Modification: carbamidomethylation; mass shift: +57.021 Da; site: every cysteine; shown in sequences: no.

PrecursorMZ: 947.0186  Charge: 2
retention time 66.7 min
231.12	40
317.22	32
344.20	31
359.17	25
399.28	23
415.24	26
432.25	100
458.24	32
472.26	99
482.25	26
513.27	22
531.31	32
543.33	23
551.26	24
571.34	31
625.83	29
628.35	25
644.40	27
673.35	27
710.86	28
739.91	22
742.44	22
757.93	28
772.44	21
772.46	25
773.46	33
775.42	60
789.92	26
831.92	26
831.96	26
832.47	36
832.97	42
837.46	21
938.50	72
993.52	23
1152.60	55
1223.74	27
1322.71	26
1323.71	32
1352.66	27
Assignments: y4 at 432.25 | b5 at 472.26 | parent-NH3^2 at 938.50 | y15^2 at 775.42 | y10 at 1152.60 | y16^2+2i at 832.97 | b2 at 231.12 | y16^2+i at 832.47 | y3 at 317.22 | y12+i at 1323.71 | y5 at 531.31 | b3 at 344.20 | b6 at 571.34 | b13-NH3^2 at 673.35 | y6 at 644.40 | b4 at 415.24 | y12 at 1322.71 | y16^2 at 831.96 | y7 at 772.46 | b7 at 628.35 | a6 at 543.33 | b10 at 993.52 | y14^2 at 739.91
Sequence: MVLAGVGIDHQQLVDLGK 99%
Molecular formula: C83H141N23O25S; Error: +1.9 ppm; Intensity explained: 67%; Bonds covered: 13 of 17; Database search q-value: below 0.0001; Observed mass: 1892.023 Da

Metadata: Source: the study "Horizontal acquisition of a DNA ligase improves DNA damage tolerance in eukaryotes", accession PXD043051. The origin of the sample is Adineta vaga. The sample: material: whole animal soluble protein extract. The protease used was trypsin. Source instrument: timsTOF Pro.